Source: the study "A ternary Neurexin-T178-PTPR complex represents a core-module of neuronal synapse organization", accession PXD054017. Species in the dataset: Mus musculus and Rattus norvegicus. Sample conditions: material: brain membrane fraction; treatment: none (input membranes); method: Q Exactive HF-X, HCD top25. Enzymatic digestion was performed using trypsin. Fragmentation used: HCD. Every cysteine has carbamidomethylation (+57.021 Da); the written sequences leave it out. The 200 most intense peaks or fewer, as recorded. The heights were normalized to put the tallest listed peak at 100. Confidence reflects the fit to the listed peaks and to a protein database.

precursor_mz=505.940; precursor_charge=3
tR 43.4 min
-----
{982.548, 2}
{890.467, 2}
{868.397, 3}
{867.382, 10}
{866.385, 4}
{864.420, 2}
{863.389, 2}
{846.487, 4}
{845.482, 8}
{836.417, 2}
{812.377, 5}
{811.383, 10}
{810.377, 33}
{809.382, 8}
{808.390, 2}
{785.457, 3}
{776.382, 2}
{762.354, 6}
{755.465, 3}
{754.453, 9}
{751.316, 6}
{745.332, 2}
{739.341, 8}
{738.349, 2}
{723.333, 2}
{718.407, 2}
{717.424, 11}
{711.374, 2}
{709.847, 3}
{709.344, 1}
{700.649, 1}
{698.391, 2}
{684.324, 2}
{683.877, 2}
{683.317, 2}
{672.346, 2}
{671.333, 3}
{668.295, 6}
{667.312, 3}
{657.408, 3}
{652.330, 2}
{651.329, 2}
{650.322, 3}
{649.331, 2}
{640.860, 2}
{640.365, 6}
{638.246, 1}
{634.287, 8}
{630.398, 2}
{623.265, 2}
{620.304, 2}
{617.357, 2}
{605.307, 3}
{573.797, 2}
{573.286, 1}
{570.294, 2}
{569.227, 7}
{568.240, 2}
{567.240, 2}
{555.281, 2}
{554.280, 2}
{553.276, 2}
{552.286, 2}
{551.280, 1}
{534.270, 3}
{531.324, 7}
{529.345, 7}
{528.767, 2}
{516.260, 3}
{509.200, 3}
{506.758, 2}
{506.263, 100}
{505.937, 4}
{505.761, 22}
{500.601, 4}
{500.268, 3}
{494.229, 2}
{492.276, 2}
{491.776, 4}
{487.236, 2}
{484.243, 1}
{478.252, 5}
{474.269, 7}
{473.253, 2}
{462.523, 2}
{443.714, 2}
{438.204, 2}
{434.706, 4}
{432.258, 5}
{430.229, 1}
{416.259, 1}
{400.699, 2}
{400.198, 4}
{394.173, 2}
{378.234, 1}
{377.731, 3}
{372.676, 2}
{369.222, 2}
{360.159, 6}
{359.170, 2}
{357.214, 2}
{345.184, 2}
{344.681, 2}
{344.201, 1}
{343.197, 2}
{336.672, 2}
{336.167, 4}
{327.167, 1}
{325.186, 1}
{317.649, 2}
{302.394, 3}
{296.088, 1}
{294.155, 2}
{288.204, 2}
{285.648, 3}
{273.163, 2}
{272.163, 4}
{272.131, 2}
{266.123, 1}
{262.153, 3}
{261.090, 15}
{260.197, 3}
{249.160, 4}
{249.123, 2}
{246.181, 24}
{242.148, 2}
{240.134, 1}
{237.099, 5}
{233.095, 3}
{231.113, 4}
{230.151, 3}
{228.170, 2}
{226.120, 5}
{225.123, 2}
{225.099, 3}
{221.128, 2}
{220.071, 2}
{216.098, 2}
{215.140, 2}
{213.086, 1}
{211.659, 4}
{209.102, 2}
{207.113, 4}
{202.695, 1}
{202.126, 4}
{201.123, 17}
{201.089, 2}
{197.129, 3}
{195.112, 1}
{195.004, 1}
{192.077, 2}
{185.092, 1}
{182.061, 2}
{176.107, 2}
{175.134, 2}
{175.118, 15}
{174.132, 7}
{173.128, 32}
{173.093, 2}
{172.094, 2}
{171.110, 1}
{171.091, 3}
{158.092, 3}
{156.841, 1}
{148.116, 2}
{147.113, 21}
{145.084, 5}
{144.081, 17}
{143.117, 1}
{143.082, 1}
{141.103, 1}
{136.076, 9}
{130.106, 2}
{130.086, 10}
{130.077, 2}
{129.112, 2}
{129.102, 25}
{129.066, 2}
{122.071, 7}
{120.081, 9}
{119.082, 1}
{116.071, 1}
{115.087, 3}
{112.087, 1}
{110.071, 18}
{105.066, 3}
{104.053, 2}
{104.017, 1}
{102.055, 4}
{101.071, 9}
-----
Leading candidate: LSGQSAISTQPEAVK
Estimated confidence: 0.80
Could also be: something else (prob. 0.20)
Precursor neutral mass: 1514.798 Da
Marked peaks:
101.071 immonium Q
102.055 immonium E
129.102 y1-H2O
130.086 y1-NH3
147.113 y1
148.116 y1 13C
173.128 a2
174.132 a2 13C
175.134 a2 13C2
201.123 b2
202.126 b2 13C
228.170 y2-H2O
230.151 a3
240.134 b3-H2O
246.181 y2
272.163 y5 2+
430.229 y8 2+
473.253 b5
478.252 y9-NH3 2+
500.268 prec-NH3 3+
500.601 prec-NH3 3+ 13C
505.937 prec 3+
649.331 y13-H2O 2+
Another precursor seems to contribute: TKEAGM[Oxidation]QPQLQIR, charge 3, m/z 505.94; its peaks: y1 175.118, y2 288.204, y3 416.259, y4 529.345, b6 634.287, y5 657.408, y6 754.453, b7 762.354